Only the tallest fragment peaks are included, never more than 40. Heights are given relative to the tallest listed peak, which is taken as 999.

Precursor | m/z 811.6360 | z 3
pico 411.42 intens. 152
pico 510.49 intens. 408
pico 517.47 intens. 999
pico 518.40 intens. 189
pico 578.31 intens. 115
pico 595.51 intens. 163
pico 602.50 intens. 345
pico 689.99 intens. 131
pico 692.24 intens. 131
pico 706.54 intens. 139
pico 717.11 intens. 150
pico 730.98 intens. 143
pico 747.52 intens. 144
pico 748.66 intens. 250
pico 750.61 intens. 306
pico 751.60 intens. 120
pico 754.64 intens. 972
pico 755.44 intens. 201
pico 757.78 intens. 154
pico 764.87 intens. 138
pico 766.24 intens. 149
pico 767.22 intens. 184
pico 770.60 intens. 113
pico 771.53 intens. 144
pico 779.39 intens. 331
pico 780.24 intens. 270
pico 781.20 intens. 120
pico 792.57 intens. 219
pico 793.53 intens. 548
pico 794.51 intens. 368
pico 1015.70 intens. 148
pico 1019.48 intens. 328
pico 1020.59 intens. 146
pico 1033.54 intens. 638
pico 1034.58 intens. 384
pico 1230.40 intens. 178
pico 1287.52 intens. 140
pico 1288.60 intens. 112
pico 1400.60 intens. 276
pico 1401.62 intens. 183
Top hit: GDAC(cam)DHDDDNDGIPDDKDNC(pam)R
Assignment confidence: 35%
Measured neutral mass: 2431.886 Da
Fragment assignments: 411.42 -> y6 2+ | 517.47 -> y8 2+ | 578.31 -> y4 | 602.50 -> y10 2+ | 706.54 -> y5 | 717.11 -> y12 2+ | 730.98 -> y18 3+ | 754.64 -> y19 3+ | 771.53 -> b7 | 1015.70 -> y17 2+ | 1033.54 -> y8 | 1034.58 -> y8 13C | 1230.40 -> b11 | 1287.52 -> b12 | 1288.60 -> b12 13C | 1400.60 -> b13 | 1401.62 -> b13 13C

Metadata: Sample: Homo sapiens. The study compares the proteome of ruptured (ulcerated) regions of human carotid atherosclerotic plaques with stable plaque tissue from the same specimens, using the PROTOMAP approach. Recorded for this sample: material: carotid atherosclerotic plaque tissue; clinical group: carotid atherosclerosis; method: SDS-PAGE in-gel tryptic digest, label-free LC-MS/MS; fraction: gel band 3. Protein cleavage by trypsin. MS/MS fragmentation: CID. Low-resolution MS/MS; allow 0.5 m/z on fragment masses.